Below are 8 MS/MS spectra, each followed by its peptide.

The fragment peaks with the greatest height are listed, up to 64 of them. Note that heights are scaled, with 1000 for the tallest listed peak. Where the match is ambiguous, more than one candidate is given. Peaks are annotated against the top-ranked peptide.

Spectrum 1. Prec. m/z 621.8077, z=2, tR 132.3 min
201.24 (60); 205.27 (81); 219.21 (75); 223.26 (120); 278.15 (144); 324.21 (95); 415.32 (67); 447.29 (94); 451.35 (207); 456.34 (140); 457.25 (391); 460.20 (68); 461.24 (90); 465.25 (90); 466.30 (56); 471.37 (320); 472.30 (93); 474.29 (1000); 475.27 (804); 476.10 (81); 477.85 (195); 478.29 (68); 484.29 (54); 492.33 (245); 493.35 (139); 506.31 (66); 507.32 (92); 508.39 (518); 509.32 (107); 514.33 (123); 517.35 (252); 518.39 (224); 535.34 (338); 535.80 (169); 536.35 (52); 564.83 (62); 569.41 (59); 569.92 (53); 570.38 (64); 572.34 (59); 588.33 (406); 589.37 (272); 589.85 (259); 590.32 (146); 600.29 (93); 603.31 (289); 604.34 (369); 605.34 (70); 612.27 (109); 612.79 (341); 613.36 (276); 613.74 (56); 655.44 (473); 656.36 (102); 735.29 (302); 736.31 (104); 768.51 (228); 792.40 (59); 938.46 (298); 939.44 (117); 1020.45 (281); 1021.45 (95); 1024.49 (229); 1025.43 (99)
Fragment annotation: [(508.39, "y2"), (655.44, "y3"), (588.33, "b4"), (457.25, "b3-H2O"), (612.79, "parent-H2O++"), (535.34, "y6++"), (735.29, "b5"), (768.51, "y4"), (451.35, "y1"), (477.85, "y5++"), (509.32, "y2 isotope"), (736.31, "b5 isotope"), (656.36, "y3 isotope"), (447.29, "a3"), (570.38, "b4-H2O"), (792.40, "b6")]
Likeliest peptide: (+42.01)-MDWLM(+15.99)GK(+304.21) - 0.99

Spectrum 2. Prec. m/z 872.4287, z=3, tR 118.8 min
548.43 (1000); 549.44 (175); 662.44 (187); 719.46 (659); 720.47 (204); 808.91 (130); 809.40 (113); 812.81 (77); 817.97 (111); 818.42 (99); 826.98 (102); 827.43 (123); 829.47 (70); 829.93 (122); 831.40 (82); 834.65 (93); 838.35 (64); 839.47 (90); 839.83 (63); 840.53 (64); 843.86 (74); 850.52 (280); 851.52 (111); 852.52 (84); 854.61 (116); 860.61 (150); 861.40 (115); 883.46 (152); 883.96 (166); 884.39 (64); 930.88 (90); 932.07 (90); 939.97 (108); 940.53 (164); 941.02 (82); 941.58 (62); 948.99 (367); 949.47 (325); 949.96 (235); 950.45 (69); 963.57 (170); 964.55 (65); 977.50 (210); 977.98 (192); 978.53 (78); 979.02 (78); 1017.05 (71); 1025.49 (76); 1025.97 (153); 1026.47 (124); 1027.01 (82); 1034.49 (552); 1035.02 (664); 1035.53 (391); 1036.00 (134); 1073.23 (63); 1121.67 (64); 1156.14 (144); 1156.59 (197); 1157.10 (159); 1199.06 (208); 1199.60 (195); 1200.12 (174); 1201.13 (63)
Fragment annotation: [(548.43, "y2"), (719.46, "y4"), (1034.49, "b17++ or y7"), (948.99, "b15++"), (850.52, "y5"), (977.50, "b16++"), (720.47, "y4 isotope"), (662.44, "y3"), (549.44, "y2 isotope"), (963.57, "y6"), (883.46, "b14++"), (851.52, "y5 isotope"), (939.97, "b15-H2O++"), (1025.49, "b17-H2O++"), (964.55, "b5"), (1121.67, "y8")]
Likeliest peptide: (+304.21)-YFDSFGDLSSASAIMGNPK(+304.21) - 0.90

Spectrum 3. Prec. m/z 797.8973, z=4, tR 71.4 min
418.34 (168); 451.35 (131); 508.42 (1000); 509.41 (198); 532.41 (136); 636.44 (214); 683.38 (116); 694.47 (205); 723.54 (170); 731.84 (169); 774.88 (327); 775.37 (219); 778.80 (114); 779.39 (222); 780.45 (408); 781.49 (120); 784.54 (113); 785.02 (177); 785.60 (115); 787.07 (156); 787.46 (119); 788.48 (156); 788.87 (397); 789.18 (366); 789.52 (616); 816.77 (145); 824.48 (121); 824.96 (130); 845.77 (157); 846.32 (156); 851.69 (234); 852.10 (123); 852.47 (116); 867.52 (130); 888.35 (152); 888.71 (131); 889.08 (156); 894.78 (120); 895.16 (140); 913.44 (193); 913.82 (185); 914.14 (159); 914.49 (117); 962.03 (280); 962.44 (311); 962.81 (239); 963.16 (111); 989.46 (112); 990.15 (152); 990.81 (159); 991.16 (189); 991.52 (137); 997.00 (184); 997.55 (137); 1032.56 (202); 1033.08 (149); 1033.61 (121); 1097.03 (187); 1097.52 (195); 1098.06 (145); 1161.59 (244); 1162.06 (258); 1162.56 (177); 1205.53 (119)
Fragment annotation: [(508.42, "y2"), (780.45, "y5"), (788.87, "b9++"), (1161.59, "b16++"), (636.44, "y3"), (1032.56, "b14++"), (509.41, "y2 isotope"), (1097.03, "b15++"), (997.00, "b13++"), (723.54, "y4"), (418.34, "b1"), (532.41, "b2"), (451.35, "y1"), (867.52, "y6"), (824.48, "b10++"), (781.49, "y5 isotope")]
Likeliest peptide: (+304.21)-LNPNK(+304.21)DNDGASEEAEESGSQGK(+304.21) - 0.99

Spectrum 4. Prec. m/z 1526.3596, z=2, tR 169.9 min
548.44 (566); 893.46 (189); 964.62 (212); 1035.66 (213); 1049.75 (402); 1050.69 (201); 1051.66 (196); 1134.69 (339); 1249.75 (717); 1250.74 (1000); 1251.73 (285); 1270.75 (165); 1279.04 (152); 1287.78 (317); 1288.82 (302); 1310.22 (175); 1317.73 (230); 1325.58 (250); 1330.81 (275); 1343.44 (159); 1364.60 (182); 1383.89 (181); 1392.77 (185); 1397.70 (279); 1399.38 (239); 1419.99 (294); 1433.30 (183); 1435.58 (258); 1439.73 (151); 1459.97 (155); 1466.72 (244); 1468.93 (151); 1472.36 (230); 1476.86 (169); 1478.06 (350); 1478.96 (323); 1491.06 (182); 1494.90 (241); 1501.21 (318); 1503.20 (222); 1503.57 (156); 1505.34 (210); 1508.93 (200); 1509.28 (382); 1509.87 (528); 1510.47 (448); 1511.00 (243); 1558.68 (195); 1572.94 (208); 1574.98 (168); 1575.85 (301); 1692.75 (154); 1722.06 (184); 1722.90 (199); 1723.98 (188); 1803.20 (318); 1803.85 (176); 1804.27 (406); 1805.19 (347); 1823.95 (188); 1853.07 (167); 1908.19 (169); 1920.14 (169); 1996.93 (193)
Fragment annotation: [(1249.75, "b10"), (548.44, "y2"), (1049.75, "y7"), (1478.06, "y11"), (1134.69, "b9"), (1478.96, "y11 isotope"), (1803.20, "y14"), (1330.81, "y10"), (1317.73, "y23++"), (1035.66, "b8"), (964.62, "b7"), (1050.69, "y7 isotope"), (1722.90, "b14 isotope"), (893.46, "b6"), (1722.06, "b14"), (1574.98, "b13"), (1459.97, "b12 or y11-H2O")]
Likeliest peptide: (+304.21)-IAAFADAAVDPIDFPLAPAYAVPK(+304.21) - 0.90

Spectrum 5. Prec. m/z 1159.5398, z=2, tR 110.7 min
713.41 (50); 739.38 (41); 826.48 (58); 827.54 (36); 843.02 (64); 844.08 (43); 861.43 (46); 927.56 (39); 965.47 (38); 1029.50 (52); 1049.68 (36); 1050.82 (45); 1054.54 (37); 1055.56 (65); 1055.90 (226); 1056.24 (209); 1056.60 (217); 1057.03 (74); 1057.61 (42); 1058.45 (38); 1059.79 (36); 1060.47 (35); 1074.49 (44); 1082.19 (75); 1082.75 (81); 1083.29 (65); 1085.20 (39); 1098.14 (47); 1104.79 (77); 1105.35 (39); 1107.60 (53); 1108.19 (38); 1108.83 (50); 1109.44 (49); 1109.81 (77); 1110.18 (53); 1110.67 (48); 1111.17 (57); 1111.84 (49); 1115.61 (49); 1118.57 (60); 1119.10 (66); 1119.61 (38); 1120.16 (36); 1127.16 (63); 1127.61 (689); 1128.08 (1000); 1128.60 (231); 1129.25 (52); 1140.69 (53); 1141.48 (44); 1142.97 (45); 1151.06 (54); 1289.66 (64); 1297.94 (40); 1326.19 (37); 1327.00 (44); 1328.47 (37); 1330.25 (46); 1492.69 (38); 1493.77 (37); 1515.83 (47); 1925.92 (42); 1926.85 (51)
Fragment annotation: [(1056.60, "b7-H2O"), (1289.66, "b9"), (826.48, "b5"), (1029.50, "y9"), (1926.85, "b15 isotope"), (713.41, "b4"), (1515.83, "b11"), (1074.49, "b7"), (1925.92, "b15"), (927.56, "b6"), (1492.69, "y13"), (1493.77, "y13 isotope"), (827.54, "b5 isotope")]
Likeliest peptide: (+304.21)-GFGFITFTNPEHASDAM(+15.99)R - 0.90

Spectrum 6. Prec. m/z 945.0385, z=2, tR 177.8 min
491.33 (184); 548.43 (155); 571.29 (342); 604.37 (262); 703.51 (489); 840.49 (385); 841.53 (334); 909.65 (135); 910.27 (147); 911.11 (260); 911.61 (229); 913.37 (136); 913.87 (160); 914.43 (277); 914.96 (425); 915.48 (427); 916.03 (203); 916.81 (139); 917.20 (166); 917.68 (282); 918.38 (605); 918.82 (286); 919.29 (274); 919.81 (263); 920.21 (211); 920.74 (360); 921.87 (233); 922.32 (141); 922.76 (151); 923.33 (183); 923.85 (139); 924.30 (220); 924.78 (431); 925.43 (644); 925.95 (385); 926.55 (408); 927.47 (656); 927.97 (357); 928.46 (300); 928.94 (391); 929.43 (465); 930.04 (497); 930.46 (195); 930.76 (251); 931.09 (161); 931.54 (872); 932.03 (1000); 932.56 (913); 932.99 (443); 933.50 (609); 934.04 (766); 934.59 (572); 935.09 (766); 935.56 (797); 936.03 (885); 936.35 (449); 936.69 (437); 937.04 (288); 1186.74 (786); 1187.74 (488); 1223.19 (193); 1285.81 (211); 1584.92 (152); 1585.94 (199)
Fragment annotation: [(936.03, "parent-H2O++"), (1186.74, "y10"), (703.51, "b4"), (1187.74, "y10 isotope"), (604.37, "b3"), (1285.81, "y11"), (491.33, "b2"), (913.37, "b6")]
Likeliest peptide: (+304.21)-GELVPLETVLDMLR - 0.90

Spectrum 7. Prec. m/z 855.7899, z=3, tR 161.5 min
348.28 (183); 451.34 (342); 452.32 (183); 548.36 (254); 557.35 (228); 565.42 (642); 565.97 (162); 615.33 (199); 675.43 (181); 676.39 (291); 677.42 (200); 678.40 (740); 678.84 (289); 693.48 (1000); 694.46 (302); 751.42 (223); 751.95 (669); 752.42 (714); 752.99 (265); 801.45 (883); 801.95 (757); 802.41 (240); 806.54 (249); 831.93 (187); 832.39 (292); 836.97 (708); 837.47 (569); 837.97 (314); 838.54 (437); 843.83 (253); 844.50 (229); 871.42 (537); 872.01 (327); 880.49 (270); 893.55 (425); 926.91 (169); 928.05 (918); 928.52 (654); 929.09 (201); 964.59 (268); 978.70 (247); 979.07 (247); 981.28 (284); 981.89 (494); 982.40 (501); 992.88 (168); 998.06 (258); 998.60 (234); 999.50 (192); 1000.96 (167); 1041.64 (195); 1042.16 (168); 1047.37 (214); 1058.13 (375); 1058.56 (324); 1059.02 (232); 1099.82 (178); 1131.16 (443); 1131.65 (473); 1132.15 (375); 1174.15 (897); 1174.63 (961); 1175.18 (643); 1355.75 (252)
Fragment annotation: [(693.48, "y3"), (801.45, "b10++"), (678.40, "b8++"), (836.97, "b11++"), (751.95, "b9++"), (565.42, "y2"), (893.55, "y5"), (451.34, "y1"), (694.46, "y3 isotope"), (676.39, "y3-NH3"), (880.49, "b12++"), (964.59, "y6"), (548.36, "y2-NH3"), (1355.75, "b8"), (806.54, "y4"), (615.33, "b2"), (675.43, "y3-H2O"), (1000.96, "b14++")]
Likeliest peptide: (+304.21)-FYPTEWQVFVASLQNK(+304.21) - 0.90

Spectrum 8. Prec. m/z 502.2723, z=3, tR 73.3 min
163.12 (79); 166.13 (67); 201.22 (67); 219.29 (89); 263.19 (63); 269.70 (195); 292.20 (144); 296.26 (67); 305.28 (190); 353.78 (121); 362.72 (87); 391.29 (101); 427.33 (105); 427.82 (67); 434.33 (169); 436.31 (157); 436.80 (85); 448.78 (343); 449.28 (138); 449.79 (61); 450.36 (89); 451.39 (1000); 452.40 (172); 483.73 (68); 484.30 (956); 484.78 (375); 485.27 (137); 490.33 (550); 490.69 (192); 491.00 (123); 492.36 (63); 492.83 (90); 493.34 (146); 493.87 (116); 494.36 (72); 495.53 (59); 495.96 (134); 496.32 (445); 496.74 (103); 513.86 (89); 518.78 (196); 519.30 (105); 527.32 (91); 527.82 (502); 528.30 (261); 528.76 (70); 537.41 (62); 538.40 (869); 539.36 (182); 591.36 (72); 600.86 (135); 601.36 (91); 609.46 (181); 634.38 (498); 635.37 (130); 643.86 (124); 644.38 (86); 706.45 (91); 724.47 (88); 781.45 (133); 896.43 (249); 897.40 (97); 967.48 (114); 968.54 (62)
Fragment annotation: [(451.39, "y1"), (484.30, "b6++"), (538.40, "y2"), (527.82, "b7++"), (634.38, "b3"), (496.32, "parent-H2O+++"), (448.78, "b5++"), (896.43, "b5"), (518.78, "b7-H2O++"), (269.70, "y2++"), (305.28, "y3++"), (539.36, "y2 isotope"), (609.46, "y3"), (452.40, "y1 isotope"), (434.33, "b1"), (436.31, "y5++"), (781.45, "b4"), (635.37, "b3 isotope"), (967.48, "b6"), (391.29, "b4++"), (897.40, "b5 isotope"), (706.45, "y4-H2O"), (724.47, "y4"), (362.72, "y4++"), (591.36, "y3-H2O"), (968.54, "b6 isotope")]
Likeliest peptide: (+304.21)-EAEFDASK(+304.21) - 0.99

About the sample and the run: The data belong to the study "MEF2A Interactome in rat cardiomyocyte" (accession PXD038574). The sample comes from Rattus norvegicus. Anti-Flag magnetic bead IP, acidic elution, trypsin digestion, iTRAQ 6-plex labelling, pooled, C18 desalting and high-pH reversed-phase fractionation; nano-LC C18 on Orbitrap Fusion with SPS-MS3 quantification. The protease here was trypsin. Measured on Orbitrap Fusion (CID). Fragment m/z values are accurate only to about 0.5.